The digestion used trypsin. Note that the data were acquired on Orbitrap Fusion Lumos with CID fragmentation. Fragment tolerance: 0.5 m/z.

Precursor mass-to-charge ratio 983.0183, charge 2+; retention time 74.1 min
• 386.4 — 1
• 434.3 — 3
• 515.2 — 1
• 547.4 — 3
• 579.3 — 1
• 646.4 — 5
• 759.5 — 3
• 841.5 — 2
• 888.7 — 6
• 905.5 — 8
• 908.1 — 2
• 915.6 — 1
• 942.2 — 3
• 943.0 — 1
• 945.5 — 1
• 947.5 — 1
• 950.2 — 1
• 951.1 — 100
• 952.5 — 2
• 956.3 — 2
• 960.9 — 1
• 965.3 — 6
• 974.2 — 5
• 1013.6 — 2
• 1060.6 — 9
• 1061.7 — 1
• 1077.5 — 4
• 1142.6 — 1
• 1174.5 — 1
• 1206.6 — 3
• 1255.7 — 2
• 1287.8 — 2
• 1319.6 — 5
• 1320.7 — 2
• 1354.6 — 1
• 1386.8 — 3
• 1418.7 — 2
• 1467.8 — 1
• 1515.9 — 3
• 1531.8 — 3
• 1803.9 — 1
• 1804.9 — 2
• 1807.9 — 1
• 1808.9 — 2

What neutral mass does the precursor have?
1964.022 Da, calculated as (m/z − 1.00728) × 2.

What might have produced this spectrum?
[+304.2071]-ELVLEGDNLVEM[+15.9949]QR
Confidence: confident

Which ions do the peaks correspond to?
b7 = 1060.6, y7 = 905.5, b5 = 888.7, b3 = 646.4, y11 = 1319.6, precursor-H2O++ = 974.2, y9 = 1077.5, b4 = 759.5, b10 = 1386.8, b1 = 434.3, y10 = 1206.6, b2 = 547.4, y13 = 1531.8, b11 = 1515.9, y12 = 1418.7, y11 M+1 = 1320.7, y4 = 579.3, b7 M+1 = 1061.7

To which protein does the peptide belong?
Acetyl-CoA carboxylase, isoform A (Acc, A1Z784), residues 1768 to 1781.

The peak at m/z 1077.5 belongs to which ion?
You are looking at y9 at m/z 1077.5, which corresponds to the last 9 residues (GDNLVEMQR), charge 1+.

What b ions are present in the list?
b1, b2, b3, b4, b5, b7, b10 and b11.